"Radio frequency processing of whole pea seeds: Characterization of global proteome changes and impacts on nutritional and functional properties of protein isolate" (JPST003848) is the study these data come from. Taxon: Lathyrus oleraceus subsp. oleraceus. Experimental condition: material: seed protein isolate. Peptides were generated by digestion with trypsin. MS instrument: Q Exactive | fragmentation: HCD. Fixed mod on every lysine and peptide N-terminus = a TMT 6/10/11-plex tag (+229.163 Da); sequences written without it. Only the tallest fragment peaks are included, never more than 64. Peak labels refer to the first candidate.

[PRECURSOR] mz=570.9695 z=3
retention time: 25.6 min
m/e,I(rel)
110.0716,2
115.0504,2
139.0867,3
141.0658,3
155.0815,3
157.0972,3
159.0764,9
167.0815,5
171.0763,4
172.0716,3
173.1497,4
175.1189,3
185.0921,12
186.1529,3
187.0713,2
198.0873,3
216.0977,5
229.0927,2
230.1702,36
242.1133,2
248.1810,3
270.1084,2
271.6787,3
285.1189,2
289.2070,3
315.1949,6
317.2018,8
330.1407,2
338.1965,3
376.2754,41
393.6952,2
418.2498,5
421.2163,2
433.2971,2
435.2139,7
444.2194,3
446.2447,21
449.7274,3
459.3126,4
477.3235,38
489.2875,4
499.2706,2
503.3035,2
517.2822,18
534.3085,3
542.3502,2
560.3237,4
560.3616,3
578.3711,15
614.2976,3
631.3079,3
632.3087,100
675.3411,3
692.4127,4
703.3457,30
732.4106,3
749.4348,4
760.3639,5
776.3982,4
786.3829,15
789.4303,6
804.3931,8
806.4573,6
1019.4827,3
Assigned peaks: 376.2754 is y1 +K, 477.3235 is y2 +T, 578.3711 is y3 +T, 692.4127 is y4 +N, 749.4348 is y5 +G, 806.4573 is y6 +G, 317.2018 is b1 +S, 446.2447 is b2 +E, 517.2822 is b3 +A, 632.3087 is b4 +D, 703.3457 is b5 +A, 804.3931 is b6 +T, 1019.4827 is b9 +TGG, 459.3126 is y2-H2O, 560.3616 is y3-H2O, 338.1965 is y4-NH3 2+, 732.4106 is y5-NH3, 789.4303 is y6-NH3, 499.2706 is b3-H2O, 614.2976 is b4-H2O, 786.3829 is b6-H2O, 289.2070 is a1, 418.2498 is a2, 489.2875 is a3, 776.3982 is a6, 115.0504 is GG internal, 141.0658 is TG-H2O internal, 159.0764 is TG internal, 172.0716 is GN internal, 187.0713 is AD internal, 198.0873 is NT-H2O internal, 216.0977 is NT internal, 229.0927 is GGN internal, 330.1407 is TGGN internal, 230.1702 is intact tag
Assignment: SEADATTGGNTTK
How sure: 99%
Modified residues: only the fixed ones; Mass error: +1.7 ppm; Matched intensity: 80%; Protein match: Guanine nucleotide-binding protein subunit beta (KIW84_070133, A0A9D4VEV3); Residues: 277-289; Taxon: Pisum sativum; Precursor neutral mass: 1709.887 Da